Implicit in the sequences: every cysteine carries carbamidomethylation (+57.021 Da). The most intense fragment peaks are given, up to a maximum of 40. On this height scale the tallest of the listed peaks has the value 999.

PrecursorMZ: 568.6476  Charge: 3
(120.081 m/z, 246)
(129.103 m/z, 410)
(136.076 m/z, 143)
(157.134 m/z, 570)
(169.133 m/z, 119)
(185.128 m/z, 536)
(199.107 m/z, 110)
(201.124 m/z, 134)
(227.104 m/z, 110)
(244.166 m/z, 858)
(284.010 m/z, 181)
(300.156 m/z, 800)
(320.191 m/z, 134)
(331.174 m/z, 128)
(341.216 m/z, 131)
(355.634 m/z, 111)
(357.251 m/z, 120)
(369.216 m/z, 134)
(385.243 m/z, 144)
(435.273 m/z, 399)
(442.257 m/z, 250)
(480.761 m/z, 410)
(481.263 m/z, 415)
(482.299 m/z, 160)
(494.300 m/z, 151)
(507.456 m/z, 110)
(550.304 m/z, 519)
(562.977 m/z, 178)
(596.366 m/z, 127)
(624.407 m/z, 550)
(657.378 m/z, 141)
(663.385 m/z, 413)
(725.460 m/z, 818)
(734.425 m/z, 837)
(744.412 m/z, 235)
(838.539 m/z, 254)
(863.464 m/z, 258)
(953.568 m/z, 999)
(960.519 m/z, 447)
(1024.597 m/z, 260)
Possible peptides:
  RVWKSSPEALDFIR | 99%
Modified residues: none | Formula: C78H122N22O21 | Calculated mass: 1702.9155 Da | Bond coverage: 8 of 13 | Protein match: Rho GTPase-activating protein 36 (ARHGAP36, Q6ZRI8) | Residues: 439-452 | Organism: Homo sapiens | Measured neutral mass: 1702.921 Da | Order not fixed by the main ion series: R1-W3, K4-S5, F12-R14
Peaks accounted for: b2-17^2 at 120.081; internal-ALD at 300.156; b5-18^2 at 320.191; y3 at 435.273; b3 at 442.257; y8^2 at 480.761; y8^2 iso1 at 481.263; y4 at 550.304; precursor-17^3 at 562.977; b5 at 657.378; y5 at 663.385; y6 at 734.425; b6 at 744.412; y7 at 863.464; y8 at 960.519

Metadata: Organism(s): Homo sapiens. The digestion used trypsin. Ion dissociation was performed by HCD.